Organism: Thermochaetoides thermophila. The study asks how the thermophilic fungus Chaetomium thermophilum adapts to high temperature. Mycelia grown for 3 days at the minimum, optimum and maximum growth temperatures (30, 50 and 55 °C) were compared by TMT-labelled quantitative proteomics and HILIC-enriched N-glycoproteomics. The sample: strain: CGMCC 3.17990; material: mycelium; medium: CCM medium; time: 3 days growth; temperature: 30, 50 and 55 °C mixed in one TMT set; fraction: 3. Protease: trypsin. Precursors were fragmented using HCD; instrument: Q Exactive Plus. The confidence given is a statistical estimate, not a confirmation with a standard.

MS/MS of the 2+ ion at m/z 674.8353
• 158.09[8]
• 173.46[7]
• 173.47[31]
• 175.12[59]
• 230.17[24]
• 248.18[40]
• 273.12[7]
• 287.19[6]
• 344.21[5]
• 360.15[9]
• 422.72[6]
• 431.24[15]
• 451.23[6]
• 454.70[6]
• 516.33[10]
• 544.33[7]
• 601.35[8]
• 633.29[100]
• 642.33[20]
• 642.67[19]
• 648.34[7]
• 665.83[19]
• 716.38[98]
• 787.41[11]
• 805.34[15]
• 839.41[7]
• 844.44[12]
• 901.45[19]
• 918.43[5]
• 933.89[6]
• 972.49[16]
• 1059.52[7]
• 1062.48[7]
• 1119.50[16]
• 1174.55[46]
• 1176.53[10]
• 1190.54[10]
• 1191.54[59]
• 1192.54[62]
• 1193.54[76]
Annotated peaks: 158.09 = y1-NH3, 175.12 = y1, 230.17 = whole tag, 273.12 = y2-NH3, 287.19 = b1, 344.21 = b2, 360.15 = y3-NH3, 431.24 = b3, 516.33 = a4, 544.33 = b4, 601.35 = b5, 633.29 = y7, 665.83 = parent-H2O++, 716.38 = b6, 787.41 = b7, 805.34 = y9, 844.44 = b8, 901.45 = b9, 918.43 = y10, 972.49 = b10, 1059.52 = b11, 1062.48 = y12, 1174.55 = b12
Match: (+229.16)-GGSIGDAGGASDR
ID confidence: 99%
Mods: a TMT 6/10/11-plex tag on the N-terminus | Calculated mass: 1347.6582 Da | Mass error: -1.6 ppm | Bond coverage: 12 of 12 | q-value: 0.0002 | Neutral mass: 1347.656 Da | Residues the ladder does not order: none